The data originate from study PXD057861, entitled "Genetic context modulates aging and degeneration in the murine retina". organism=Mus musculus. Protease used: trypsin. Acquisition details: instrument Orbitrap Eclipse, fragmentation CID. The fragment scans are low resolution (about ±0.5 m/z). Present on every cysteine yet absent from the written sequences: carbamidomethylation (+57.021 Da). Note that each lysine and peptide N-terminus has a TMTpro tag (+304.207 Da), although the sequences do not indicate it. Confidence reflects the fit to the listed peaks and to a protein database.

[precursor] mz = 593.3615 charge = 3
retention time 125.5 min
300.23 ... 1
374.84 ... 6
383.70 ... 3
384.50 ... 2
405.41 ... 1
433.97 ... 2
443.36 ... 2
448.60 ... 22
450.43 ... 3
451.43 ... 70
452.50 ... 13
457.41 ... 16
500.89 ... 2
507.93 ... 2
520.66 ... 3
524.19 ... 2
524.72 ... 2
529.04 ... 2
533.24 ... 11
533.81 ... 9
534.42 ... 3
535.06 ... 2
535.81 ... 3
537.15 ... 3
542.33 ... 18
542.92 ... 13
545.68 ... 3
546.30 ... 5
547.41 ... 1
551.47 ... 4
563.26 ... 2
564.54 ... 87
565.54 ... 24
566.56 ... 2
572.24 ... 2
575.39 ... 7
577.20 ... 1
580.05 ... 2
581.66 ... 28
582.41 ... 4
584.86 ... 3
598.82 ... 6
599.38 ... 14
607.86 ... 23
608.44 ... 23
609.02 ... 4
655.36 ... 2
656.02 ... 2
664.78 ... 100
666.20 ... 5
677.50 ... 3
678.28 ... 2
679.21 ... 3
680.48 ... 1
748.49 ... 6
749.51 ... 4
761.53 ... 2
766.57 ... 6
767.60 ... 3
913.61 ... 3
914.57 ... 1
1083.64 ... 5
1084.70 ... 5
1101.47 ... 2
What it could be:
  FLNSFSTLLK [0.99]
Elemental formula: C72[13C]14H138N14[15N]4O21
Monoisotopic mass: 1777.0635 Da
Mass error: -0.5 ppm
Explained intensity: 60%
Bonds covered: 5 of 9
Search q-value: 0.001
From protein: Guanylate cyclase soluble subunit alpha-1 (Gucy1a1, Q9ERL9)
Location: 162-171
Protein's organism: Mus musculus
Termini: one end was not made by the enzyme
Residues whose order the peaks leave open: F1-S4, S6-T7
Explained peaks:
448.60,b5-H2O++
451.43,y1
452.50,y1 M+1
457.41,b5++
551.47,b7++
564.54,y2
607.86,b8++ or y8++
664.78,b9++
748.49,b4-H2O
766.57,b4
767.60,b4 M+1
913.61,b5
914.57,b5 M+1
1083.64,b7-H2O
1084.70,b7-NH3